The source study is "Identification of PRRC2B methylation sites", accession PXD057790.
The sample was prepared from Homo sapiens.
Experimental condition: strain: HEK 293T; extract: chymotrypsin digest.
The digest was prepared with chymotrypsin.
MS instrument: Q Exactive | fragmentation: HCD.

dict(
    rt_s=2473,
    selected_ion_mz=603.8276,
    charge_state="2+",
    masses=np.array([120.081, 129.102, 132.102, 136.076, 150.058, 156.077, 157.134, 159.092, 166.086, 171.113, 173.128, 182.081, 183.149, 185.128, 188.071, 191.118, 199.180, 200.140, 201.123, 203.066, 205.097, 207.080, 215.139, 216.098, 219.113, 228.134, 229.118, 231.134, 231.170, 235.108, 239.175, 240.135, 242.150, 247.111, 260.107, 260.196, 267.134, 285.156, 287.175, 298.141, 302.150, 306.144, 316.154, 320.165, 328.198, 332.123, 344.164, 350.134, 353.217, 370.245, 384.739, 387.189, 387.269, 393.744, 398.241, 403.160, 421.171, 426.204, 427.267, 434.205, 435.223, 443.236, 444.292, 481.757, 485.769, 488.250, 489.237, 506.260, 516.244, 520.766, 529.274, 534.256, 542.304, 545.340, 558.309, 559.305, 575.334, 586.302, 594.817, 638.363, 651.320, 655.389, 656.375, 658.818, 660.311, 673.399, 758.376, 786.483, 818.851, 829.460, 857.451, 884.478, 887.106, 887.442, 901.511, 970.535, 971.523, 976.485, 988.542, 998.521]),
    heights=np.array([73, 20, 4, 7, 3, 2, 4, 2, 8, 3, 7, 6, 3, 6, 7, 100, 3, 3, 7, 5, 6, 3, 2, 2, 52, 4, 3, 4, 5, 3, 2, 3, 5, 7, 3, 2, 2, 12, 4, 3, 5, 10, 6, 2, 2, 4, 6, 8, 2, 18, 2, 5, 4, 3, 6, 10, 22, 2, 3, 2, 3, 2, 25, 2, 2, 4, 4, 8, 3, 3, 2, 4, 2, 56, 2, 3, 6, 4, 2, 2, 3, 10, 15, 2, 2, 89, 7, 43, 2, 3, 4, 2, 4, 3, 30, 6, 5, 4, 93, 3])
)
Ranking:
- AFSDIQTGRVL [firm]
PTMs: none
Chemical formula: C53H87N15O17
Calculated mass: 1205.6404 Da
Matched intensity: 75%
Protein: Pre-mRNA-processing factor 19 (PRPF19, Q9UMS4)
Position in protein: 331-341
Protein's organism: Homo sapiens
Measured neutral mass: 1205.641 Da
Annotated peaks: 132.10 -> y1 | 231.17 -> y2 | 387.27 -> y3 | 444.29 -> y4 | 545.34 -> y5 | 673.40 -> y6 | 786.48 -> y7 | 393.74 -> y7++ | 901.51 -> y8 | 988.54 -> y9 | 219.11 -> b2 | 306.14 -> b3 | 421.17 -> b4 | 534.26 -> b5 | 976.49 -> b9 | 370.25 -> y3-NH3 | 427.27 -> y4-NH3 | 655.39 -> y6-H2O | 656.38 -> y6-NH3 | 328.20 -> y6-H2O++ | 384.74 -> y7-H2O++ | 884.48 -> y8-NH3 | 970.54 -> y9-H2O | 971.52 -> y9-NH3 | 485.77 -> y9-H2O++ | 559.31 -> y10-H2O++ | 403.16 -> b4-H2O | 516.24 -> b5-H2O | 529.27 -> b10-H2O++ | 191.12 -> a2 | 506.26 -> a5 | 594.82 -> precursor-H2O++ | 201.12 -> int. DI-CO | 203.07 -> int. SD | 229.12 -> int. DI | 235.11 -> int. FS | 242.15 -> int. IQ | 332.12 -> int. FSD-H2O | 350.13 -> int. FSD | 443.24 -> int. QTGR | 120.08 -> immonium F